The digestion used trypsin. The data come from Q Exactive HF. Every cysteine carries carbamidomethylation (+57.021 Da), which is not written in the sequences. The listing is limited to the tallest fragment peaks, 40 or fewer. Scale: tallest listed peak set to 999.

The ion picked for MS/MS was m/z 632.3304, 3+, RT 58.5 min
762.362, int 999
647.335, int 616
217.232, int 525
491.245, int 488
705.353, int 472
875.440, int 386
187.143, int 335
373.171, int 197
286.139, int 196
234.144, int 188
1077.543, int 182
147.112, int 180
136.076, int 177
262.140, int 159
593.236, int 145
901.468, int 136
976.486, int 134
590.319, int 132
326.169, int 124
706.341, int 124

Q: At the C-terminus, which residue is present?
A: Lysine (K).

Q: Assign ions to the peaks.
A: {"147.112": "y1", "262.140": "y2", "491.245": "y4", "590.319": "y5", "647.335": "y6", "762.362": "y7", "875.440": "y8", "976.486": "y9", "1077.543": "y10", "705.353": "b7", "373.171": "y3-NH3", "901.468": "b9-H2O", "286.139": "internal IDG"}

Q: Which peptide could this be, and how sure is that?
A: VKESGGFITTIDGVTQDK
Match probability: 99%

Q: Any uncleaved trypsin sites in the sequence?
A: Cleavage was missed after K2, for a total of 1.

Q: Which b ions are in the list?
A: b7.

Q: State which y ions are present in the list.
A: y1, y2, y4, y5, y6, y7, y8, y9 and y10.